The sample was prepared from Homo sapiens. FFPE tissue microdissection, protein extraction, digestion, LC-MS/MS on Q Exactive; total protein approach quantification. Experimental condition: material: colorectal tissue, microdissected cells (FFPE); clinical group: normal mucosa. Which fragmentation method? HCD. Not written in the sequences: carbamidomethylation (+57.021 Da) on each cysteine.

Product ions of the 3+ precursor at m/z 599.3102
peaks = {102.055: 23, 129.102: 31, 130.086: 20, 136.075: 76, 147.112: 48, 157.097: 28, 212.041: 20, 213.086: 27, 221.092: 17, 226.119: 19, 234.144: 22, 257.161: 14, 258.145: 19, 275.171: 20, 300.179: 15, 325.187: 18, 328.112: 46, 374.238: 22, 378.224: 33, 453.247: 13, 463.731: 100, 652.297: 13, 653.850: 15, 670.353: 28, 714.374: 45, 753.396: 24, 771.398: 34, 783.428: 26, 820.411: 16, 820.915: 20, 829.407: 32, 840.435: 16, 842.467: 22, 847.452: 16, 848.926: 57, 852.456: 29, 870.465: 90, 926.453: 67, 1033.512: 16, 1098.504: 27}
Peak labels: [(147.112, "y1 +K"), (275.171, "y2 +Q"), (374.238, "y3 +V"), (300.179, "y5^2 +PQ"), (714.374, "y6 +D"), (829.407, "y7 +D"), (926.453, "y8 +P"), (463.731, "y8^2"), (820.411, "y14^2"), (848.926, "y15^2 +G"), (157.097, "b2 +VG"), (670.353, "b6"), (783.428, "b7 +L"), (870.465, "b8 +S"), (130.086, "y1-17"), (257.161, "y2-18"), (852.456, "b8-18"), (129.102, "a2"), (258.145, "a3"), (842.467, "a8"), (213.086, "internal PD"), (226.119, "internal PQ"), (325.187, "internal PQV"), (328.112, "internal PDD"), (453.247, "internal PQVQ"), (102.055, "Imm-E"), (820.915, "y14^2 isotope")]
Sequences that fit:
1. VGELRDLSPDDPQVQK: 0.99
Formula: C76H126N22O28; Precursor error: -1.3 ppm; Share of listed intensity explained: 73%; Backbone bonds with an ion: 11 of 15; From protein: Cystatin-M (CST6, Q15828); Species: Homo sapiens; Order not fixed by the main ion series: E3-D6, P12-Q13